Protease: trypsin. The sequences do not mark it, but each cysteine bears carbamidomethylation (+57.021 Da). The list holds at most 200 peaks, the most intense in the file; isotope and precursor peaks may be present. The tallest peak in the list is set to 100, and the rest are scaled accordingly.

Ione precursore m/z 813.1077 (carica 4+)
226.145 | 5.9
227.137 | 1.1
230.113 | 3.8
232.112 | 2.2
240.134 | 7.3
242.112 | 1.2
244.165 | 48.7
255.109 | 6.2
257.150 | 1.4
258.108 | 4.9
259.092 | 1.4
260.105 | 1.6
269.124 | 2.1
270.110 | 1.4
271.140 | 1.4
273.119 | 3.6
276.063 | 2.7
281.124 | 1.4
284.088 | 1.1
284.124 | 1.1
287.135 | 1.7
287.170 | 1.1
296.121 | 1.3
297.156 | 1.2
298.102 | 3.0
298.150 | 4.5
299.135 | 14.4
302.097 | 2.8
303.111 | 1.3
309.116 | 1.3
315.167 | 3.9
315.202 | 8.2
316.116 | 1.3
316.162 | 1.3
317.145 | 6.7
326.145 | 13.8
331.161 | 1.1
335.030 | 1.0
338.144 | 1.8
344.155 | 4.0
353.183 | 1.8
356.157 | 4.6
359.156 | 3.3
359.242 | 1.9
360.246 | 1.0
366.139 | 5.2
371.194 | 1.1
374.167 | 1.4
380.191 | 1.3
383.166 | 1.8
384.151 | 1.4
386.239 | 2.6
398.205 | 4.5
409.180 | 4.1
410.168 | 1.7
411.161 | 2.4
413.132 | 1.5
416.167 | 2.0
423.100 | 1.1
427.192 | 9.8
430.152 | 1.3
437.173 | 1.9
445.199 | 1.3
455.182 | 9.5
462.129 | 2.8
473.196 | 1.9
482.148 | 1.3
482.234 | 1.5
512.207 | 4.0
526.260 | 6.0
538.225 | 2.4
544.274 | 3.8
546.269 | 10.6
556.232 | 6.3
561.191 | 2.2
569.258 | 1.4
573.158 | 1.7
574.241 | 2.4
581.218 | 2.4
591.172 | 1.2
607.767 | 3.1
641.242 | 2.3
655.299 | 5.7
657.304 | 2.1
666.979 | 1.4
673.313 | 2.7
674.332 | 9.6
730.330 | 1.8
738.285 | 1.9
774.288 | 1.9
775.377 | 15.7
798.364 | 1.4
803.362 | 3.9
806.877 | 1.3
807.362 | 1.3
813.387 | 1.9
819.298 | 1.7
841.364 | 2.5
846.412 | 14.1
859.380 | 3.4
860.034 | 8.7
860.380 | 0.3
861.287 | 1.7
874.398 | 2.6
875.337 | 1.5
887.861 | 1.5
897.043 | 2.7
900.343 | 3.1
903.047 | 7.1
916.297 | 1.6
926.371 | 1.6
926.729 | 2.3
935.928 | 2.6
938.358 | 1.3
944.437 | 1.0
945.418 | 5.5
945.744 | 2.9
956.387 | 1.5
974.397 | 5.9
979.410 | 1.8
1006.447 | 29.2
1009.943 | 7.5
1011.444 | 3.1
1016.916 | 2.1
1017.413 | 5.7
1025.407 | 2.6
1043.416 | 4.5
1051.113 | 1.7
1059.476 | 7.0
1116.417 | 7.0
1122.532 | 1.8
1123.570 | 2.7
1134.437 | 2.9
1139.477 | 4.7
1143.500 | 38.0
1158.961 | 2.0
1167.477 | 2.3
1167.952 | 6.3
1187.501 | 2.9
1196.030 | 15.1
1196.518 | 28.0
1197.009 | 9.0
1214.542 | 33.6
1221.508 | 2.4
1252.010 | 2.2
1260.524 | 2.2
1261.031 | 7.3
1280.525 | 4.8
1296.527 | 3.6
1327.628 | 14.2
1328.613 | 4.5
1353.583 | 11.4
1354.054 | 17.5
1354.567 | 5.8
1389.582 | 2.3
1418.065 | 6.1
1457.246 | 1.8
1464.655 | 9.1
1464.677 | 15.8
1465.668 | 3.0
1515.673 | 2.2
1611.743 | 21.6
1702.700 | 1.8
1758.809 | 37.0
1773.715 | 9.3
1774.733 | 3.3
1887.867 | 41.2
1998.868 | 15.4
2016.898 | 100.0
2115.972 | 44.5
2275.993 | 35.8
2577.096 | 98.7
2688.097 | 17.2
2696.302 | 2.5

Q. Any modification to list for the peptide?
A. None to report.

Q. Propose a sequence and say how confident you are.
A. VTGGTGAEGEDCVEEFFHLAHCATQCAAPK (confident)

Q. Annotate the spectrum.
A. y17 (2016.90) | y22 (2577.10) | y2 (244.17) | y18 (2115.97) | y16 (1887.87) | y10 (1143.50) | y15 (1758.81) | y19 (2275.99) | y11 (1214.54) | y9 (1006.45) | y11-H2O (1196.52) | y14 (1611.74) | y23-H2O (2688.10) | y13 (1464.68) | y7 (775.38) | y17-H2O (1998.87) | y20++ (1196.03) | y12 (1327.63) | y8 (846.41) | y23++ (1353.58) | y5 (546.27) | y6 (674.33) | y3 (315.20) | b3-H2O (240.13) | b12-H2O (1116.42) | int. TGGT (317.15) | b7-H2O (526.26) | b11 (974.40) | b8-H2O (655.30) | y25+++ (945.42) | int. GAE (258.11) | y22-NH3++ (1280.53) | b5-H2O (398.21) | b4 (315.17) | b7 (544.27) | int. TQ (230.11) | int. GGTG (273.12) | b10 (859.38) | int. TGAE (359.16) | y11++ (607.77) | int. EGE-H2O (298.10) | y20-NH3++ (1187.50) | b12 (1134.44) | int. GED (302.10) | int. GEDC (462.13) | b8 (673.31) | int. DC (276.06) | y4 (386.24) | y16-NH3++ (935.93) | b10-H2O (841.36) | y21-NH3++ (1252.01) | y21++ (1260.52) | int. CV-CO (232.11) | y6-NH3 (657.30) | b9 (730.33) | int. GTGA (287.14) | int. CV (260.11) | b11-H2O (956.39) | int. EE (259.09) | int. CAA (303.11) | int. EGE (316.12) | b4-H2O (297.16) | a4 (287.17) | int. GED-H2O (284.09) | y2-NH3 (227.14) | y16++ (944.44) | b10 isotope (860.38)